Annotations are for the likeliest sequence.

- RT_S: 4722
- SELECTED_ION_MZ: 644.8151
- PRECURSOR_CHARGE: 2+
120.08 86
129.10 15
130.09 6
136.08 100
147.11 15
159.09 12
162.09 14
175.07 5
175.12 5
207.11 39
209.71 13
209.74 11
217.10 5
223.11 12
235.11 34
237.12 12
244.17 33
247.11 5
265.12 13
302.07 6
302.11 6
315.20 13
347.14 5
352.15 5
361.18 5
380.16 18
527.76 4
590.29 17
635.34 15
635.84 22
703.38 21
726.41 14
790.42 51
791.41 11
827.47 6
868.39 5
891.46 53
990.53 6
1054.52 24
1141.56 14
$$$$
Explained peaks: {"y1": 147.11, "y2": 244.17, "y3": 315.20, "y5": 590.29, "y6": 703.38, "y7": 790.42, "y8": 891.46, "y9": 1054.52, "y9++": 527.76, "y10": 1141.56, "b2": 235.11, "y1-H2O": 129.10, "y1-NH3": 130.09, "y7-CH4SO": 726.41, "y9-CH4SO": 990.53, "b2-H2O": 217.10, "b3-H2O": 380.16, "a2": 207.11, "internal YT-CO": 237.12, "internal YT-H2O": 247.11, "internal YT": 265.12, "internal M[+15.9949]QA": 347.14, "imm(F)": 120.08, "imm(Y)": 136.08}
Shortlist:
#1 FSYTSIM[+15.9949]QAPK (very strong)
PTMs: oxidation on M7
Cleavages seen: 9 of 10
Protein match: Large ribosomal subunit protein uL5 (rplE, A0A3S6QMI5)
Residues: 21-31
Order not shown by the fragments: M7-Q8

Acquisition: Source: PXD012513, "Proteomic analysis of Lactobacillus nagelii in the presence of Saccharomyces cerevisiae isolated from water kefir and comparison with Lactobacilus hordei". Sample details: organism: Liquorilactobacillus hordei; strain: TMW 1.1822; material: whole culture cells; treatment: none (single culture); time: 10 hour; medium: water kefir medium. The proteins were cleaved with trypsin. Instrument and fragmentation method: Q Exactive HF, HCD.